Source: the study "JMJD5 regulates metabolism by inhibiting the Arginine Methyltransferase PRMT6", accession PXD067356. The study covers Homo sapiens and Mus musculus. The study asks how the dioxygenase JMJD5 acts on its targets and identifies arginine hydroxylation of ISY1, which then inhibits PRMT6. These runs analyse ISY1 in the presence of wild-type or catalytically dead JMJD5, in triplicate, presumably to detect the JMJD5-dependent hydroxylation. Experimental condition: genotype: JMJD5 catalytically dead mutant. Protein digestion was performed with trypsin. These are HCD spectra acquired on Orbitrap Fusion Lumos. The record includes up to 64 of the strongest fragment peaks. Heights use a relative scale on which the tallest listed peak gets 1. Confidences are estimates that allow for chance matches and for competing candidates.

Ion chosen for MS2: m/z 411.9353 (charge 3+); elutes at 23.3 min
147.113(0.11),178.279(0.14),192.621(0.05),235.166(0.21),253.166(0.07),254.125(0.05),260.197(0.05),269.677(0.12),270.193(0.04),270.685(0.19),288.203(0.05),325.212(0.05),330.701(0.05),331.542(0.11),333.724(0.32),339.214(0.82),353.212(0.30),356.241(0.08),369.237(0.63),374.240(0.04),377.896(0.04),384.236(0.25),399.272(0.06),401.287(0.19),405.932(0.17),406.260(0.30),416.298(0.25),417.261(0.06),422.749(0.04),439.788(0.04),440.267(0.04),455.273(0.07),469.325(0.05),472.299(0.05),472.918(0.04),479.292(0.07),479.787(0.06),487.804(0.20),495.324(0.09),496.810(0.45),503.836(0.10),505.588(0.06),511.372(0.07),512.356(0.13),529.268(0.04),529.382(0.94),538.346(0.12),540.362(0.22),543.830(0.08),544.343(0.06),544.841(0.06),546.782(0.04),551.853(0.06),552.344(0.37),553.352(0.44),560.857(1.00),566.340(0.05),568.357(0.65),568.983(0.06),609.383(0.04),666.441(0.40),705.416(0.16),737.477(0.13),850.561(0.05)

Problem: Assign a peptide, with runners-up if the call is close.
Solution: LNRLAHIRLK - secure

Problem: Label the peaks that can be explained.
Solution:
147.113,y1+
192.621,b3++
260.197,y2+
270.193,internal RL
325.212,y5-NH3++
333.724,y5++
353.212,b6++
356.241,a3+
374.240,y9+++
384.236,b3+
399.272,y3-NH3+
405.932,precursor-H2O+++
406.260,precursor-NH3+++
416.298,y3+
455.273,internal NRLA
479.292,b8-NH3++
487.804,b8++
495.324,y8-NH3++
503.836,y8++
511.372,y4-H2O+
512.356,y4-NH3+
529.382,y4+
540.362,a5+
544.343,b9++
544.841,b9++ isotope
552.344,y9-NH3++
560.857,y9++
568.357,b5+
666.441,y5+
705.416,b6+
737.477,y6+
850.561,y7+